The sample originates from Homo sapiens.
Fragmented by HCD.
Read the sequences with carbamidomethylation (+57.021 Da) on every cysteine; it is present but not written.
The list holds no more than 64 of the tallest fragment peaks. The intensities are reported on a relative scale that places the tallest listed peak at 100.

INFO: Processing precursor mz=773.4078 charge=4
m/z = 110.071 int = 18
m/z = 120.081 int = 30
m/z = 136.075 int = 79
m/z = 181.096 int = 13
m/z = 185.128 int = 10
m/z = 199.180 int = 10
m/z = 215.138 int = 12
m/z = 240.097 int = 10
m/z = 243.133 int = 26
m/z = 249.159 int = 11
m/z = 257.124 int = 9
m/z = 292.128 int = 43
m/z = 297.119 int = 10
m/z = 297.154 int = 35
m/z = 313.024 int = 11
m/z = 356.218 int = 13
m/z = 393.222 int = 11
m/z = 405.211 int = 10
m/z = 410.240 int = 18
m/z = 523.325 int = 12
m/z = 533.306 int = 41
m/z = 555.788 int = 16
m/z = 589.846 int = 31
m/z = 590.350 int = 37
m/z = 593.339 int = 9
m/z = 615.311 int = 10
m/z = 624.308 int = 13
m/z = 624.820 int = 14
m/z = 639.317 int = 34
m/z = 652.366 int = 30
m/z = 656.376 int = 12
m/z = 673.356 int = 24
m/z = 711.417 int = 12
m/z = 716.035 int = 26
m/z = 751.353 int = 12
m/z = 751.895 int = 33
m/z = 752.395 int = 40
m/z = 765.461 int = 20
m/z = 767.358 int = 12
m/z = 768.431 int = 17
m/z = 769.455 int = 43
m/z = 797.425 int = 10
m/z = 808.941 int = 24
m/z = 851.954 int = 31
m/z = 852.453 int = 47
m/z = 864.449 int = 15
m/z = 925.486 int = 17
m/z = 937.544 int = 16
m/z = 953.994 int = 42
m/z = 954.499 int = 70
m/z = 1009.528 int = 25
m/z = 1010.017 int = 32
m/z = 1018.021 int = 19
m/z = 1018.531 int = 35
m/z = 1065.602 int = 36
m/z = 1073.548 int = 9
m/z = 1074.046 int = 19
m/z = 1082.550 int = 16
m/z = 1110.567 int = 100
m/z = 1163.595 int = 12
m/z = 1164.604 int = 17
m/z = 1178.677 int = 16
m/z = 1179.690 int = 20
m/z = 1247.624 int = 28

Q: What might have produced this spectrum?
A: PAQLLELYQQGFSLAALHPFVQPTHER - near certain

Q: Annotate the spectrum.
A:
- 110.071: immonium H
- 120.081: immonium F
- 136.075: immonium Y
- 185.128: internal-LA
- 215.138: internal-LE-CO
- 243.133: internal-LE
- 257.124: internal-QQ
- 292.128: internal-YQ
- 297.154: b3
- 356.218: internal-LLE
- 393.222: internal-AALH
- 405.211: internal-LYQ
- 410.240: b4
- 523.325: b5
- 555.788: y9^2
- 615.311: y10-H2O^2
- 624.308: y10^2
- 639.317: y5
- 652.366: b6
- 751.895: y13^2
- 752.395: y13^2 13C
- 765.461: b7
- 851.954: y15^2
- 852.453: y15^2 13C
- 925.486: y16^2
- 953.994: y17^2
- 954.499: y17^2 13C
- 1009.528: y18-NH3^2
- 1018.021: y18^2
- 1018.531: y18^2 13C
- 1073.548: y19-NH3^2
- 1074.046: y19-NH3^2 13C
- 1110.567: y9
- 1163.595: y20^2
- 1247.624: y10

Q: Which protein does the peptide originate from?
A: Raftlin (RFTN1, Q14699), residues 66 to 92.